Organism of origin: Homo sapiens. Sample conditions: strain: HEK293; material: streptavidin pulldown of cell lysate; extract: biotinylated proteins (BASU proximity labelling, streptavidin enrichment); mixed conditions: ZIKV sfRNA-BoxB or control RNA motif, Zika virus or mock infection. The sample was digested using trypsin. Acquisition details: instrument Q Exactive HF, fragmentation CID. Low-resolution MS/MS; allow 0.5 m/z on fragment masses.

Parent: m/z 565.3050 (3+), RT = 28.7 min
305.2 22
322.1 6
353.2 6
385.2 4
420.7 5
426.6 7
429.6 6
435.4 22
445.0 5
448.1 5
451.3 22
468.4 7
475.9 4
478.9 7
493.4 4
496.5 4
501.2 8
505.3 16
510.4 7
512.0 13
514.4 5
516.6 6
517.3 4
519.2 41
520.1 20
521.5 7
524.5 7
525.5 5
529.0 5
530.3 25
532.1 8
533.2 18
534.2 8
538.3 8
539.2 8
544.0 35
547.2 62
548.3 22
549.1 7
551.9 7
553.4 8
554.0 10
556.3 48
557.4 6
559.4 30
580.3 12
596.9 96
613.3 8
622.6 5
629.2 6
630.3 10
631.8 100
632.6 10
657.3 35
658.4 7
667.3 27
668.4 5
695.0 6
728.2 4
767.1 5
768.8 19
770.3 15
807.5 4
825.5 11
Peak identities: [(451.3, "y(1)+ +K[TMTpro]"), (580.3, "y(2)+ +E"), (667.3, "y(3)+ +S"), (825.5, "y(5)+ +SA"), (519.2, "y(7)++ +PD"), (657.3, "b(3)+ +[TMTpro]-TNH"), (435.4, "b(5)++ +PD"), (514.4, "b(7)++ +SA"), (505.3, "b(7)-H2O++"), (559.4, "prec-H2O+++"), (658.4, "b(3)+ iso1"), (668.4, "y(3)+ iso1")]
Top candidate: [TMTpro]-TNHPDSASEK[TMTpro]
Match confidence: 0.98
Formula: C59[13C]14H118N16[15N]4O25 | Calculated monoisotopic mass: 1692.8928 Da | Intensity explained: 24% | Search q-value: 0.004 | Protein's organism: Homo sapiens | Measured neutral mass: 1692.893 Da